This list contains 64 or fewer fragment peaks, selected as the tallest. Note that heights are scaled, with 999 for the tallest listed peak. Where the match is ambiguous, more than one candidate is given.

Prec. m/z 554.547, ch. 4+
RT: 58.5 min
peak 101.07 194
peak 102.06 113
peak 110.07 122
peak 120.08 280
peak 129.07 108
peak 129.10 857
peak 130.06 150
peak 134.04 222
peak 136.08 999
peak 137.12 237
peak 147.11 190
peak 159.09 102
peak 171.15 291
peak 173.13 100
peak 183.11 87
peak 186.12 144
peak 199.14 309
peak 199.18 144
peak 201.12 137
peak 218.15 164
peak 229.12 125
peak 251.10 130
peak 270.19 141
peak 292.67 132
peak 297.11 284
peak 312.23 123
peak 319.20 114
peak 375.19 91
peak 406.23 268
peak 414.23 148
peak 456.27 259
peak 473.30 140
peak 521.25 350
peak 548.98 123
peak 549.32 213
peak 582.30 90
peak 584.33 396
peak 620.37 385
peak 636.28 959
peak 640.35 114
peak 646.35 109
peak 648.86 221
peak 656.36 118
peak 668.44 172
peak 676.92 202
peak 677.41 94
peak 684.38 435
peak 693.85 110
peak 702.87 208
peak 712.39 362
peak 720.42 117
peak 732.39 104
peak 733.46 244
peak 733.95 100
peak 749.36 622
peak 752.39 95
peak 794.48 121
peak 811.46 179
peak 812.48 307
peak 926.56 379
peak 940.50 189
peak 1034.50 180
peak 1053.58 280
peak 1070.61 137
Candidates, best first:
  RLWQQVELKDAVLDDSTAK: 99%
Mods: none
Molecular formula: C97H159N27O32
Intensity explained: 53%
Backbone bonds with an ion: 17 of 18
Protein match: Protein Daple (CCDC88C, Q9P219)
Location: 843-861
Species: Homo sapiens
Stretches of unproven order: R1-L2
Explained peaks: 101.07 immonium Q; 102.06 immonium E; 129.10 y1-H2O; 147.11 y1; 159.09 immonium W; 201.12 y2-NH3; 218.15 y2; 229.12 internal-VE; 270.19 b2; 292.67 b4^2+; 319.20 y3; 375.19 y7^2+; 406.23 y4; 414.23 internal-KDAV; 456.27 b3; 521.25 y5; 584.33 b4; 636.28 y6; 640.35 b10-NH3^2+; 648.86 b10^2+; 684.38 b11^2+; 693.85 y13-H2O^2+; 702.87 y13^2+; 712.39 b5; 749.36 y7; 752.39 y14^2+; 811.46 b6; 940.50 b7; 1034.50 y10; 1053.58 b8

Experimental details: The sample was obtained from Homo sapiens. Sample details: extract: whole proteome; method: triplex SILAC (light/medium/heavy), basic reversed-phase fractionation, Q Exactive; silac mix: light lenalidomide 1 uM, medium lenalidomide 10 uM, heavy DMSO; fraction: 07. The protein sample was treated with trypsin for digestion. For these spectra the fragmentation method was HCD.